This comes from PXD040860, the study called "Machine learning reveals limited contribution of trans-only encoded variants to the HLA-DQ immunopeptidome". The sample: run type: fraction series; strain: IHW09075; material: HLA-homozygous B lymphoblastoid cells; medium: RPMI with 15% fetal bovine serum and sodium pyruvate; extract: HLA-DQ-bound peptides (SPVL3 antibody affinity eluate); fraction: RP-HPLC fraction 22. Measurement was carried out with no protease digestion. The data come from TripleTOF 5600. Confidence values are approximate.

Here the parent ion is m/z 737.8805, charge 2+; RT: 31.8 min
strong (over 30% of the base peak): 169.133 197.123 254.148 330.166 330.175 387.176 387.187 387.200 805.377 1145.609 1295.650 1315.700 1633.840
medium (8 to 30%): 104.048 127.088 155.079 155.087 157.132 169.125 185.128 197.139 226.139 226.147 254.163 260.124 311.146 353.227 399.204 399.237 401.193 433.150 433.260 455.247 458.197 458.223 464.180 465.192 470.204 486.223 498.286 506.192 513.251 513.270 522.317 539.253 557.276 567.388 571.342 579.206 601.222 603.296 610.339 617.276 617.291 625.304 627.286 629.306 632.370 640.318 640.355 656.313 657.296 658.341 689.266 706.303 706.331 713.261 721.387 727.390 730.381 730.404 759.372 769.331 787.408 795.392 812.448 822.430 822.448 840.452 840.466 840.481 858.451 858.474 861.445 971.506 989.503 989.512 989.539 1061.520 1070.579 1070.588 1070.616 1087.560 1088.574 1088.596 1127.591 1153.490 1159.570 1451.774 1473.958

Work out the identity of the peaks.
{"157.132": "a(2)+", "185.128": "b(2)+", "254.148": "internal-VGP", "260.124": "internal-TGT", "330.166": "y(3)+", "387.187": "y(4)+", "399.237": "b(4)+", "557.276": "b(6)+", "617.291": "y(6)+", "640.318": "b(7)-H2O+", "658.341": "b(7)+", "727.390": "b(8)-H2O+", "730.381": "y(7)+", "840.452": "b(9)-H2O+", "858.451": "b(9)+", "971.506": "b(10)-H2O+", "989.503": "b(10)+", "1070.579": "b(11)-H2O+", "1088.574": "b(11)+", "1127.591": "b(12)-H2O+", "1145.609": "b(12)+"}

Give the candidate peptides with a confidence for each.
AIVDTGTSLMVGPVD (prob. 99%)

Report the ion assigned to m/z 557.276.
m/z 557.276 represents b(6)+, namely the first 6 residues (AIVDTG), charge 1+.